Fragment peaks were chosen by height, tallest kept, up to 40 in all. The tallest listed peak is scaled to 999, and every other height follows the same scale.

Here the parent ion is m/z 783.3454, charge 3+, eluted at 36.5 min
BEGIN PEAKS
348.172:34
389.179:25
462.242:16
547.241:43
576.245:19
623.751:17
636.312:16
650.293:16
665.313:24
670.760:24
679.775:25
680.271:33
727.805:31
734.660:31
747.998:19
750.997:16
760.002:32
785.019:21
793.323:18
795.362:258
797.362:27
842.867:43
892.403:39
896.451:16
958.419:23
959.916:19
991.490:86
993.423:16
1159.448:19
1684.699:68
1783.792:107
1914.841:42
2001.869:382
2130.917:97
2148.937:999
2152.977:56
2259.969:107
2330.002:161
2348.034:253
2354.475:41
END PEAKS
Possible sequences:
- AQFSMVYDHYDPVPQHVADE	90%
Modifications: none
Molecular formula: C105H146N26O34S
Monoisotopic mass: 2347.0215 Da
Organism: Caulobacter vibrioides
Measured neutral mass: 2347.014 Da
Peptide ends: one end was not made by the enzyme
Order not fixed by the main ion series: A1-Q2, Y7-D11, P14-H16, V17-E20
Peak identities:
y7 795.362
y9 991.490
y14++ 842.867
y15 1783.792
y15++ 892.403
y16 1914.841
y17 2001.869
y18 2148.937
b12++ 727.805
b16++ 958.419
y7-H2O++ 389.179
y18-H2O 2130.917
y19-NH3 2259.969
b5-H2O 547.241
b11-NH3++ 670.760
precursor 2348.034

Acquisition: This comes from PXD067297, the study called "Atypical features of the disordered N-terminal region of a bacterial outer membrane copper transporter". The biological source of the sample is Caulobacter vibrioides NA1000. Sample conditions: strain: NA1000; medium: PYE. The digest was prepared with trypsin. Instrument = timsTOF Pro.